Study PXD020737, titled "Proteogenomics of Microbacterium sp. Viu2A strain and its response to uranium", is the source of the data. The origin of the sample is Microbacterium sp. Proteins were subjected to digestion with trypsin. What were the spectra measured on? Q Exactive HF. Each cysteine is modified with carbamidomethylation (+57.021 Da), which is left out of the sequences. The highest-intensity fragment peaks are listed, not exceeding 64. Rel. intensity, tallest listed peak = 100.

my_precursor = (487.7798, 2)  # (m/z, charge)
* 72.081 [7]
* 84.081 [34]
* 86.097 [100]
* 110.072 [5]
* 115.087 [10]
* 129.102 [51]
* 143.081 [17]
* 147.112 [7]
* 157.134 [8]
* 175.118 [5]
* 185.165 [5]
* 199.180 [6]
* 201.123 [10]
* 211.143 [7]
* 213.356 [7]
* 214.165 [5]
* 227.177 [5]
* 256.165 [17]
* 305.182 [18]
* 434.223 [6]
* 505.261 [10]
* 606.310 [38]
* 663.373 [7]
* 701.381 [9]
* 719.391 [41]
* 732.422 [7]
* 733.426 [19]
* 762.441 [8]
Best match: AAILTAEGTK - 0.99
Mods: none
Precursor error: +0.7 ppm
Share of listed intensity explained: 79%
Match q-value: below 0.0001
Observed mass: 973.545 Da
Residues whose order the peaks leave open: G8-T9
Peaks accounted for: 84.081 [Imm-K-17], 86.097 [Imm-L/I], 115.087 [a(2)], 129.102 [y(1)-18], 143.081 [b(2)], 147.112 [y(1)], 199.180 [int IL-28], 227.177 [int IL], 256.165 [b(3)], 305.182 [y(3)], 434.223 [y(4)], 505.261 [y(5)], 606.310 [y(6)], 701.381 [y(7)-18], 719.391 [y(7)]